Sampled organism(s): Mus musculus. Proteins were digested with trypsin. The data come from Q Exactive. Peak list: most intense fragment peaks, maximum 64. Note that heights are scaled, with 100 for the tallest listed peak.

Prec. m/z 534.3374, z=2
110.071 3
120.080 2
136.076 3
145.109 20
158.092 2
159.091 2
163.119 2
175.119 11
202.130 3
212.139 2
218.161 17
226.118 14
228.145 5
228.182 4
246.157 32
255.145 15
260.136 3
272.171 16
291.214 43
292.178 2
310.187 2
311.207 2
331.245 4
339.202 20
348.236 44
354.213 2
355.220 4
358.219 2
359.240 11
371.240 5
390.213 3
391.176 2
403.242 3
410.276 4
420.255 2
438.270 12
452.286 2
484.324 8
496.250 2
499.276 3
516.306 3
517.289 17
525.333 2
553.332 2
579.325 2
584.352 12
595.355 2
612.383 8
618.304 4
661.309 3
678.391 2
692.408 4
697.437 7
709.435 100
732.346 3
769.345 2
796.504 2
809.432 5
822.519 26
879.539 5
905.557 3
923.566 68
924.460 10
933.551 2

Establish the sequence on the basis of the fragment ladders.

The precursor is at m/z 534.3374, its charge is 2+, and its neutral mass is 1066.660 Da.

Start at 19.018 (water plus a proton) and follow the y series from the C-terminus:
y1 175.119: +156.101 = R
y2 272.171: +97.052 = P
y3 371.240: +99.069 = V
y4 484.324: +113.084 = L/I
y5 612.383: +128.059 = Q
y6 709.435: +97.052 = P
y7 822.519: +113.084 = L/I
Going from the last y ion to the whole peptide (MH+): 245.15 = T with the terminal +144.10

b ions, from the N-terminus, starting at a proton (1.007):
b1 246.157: +245.150 = T with the terminal +144.10
b2 359.240: +113.083 = L/I
b4 584.352: +225.112 = maybe P + Q; order not shown
b5 697.437: +113.085 = L/I
b6 796.504: +99.067 = V
The last b ion falls 253.15 short of MH+ minus water, which corresponds to maybe P + R; order not shown

Answer: the peptide is [iTRAQ4plex]-TLPQIVPR, with calculated mass 1066.662 Da. Telling L from I takes more than these masses.

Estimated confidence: near certain, 99%
Fragment matches:
709.435  y6
246.157  b1
822.519  y7
145.109  intact tag
339.202  int LPQ
218.161  a1
272.171  y2
255.145  y2-NH3
226.118  int PQ
438.270  int PQIV
584.352  b4
359.240  b2
175.119  y1
612.383  y5
484.324  y4
697.437  b5
371.240  y3
355.220  y6 2+
331.245  a2
692.408  y6-NH3
595.355  y5-NH3
354.213  y3-NH3
158.092  y1-NH3
796.504  b6
525.333  precursor-H2O 2+
452.286  int LPQI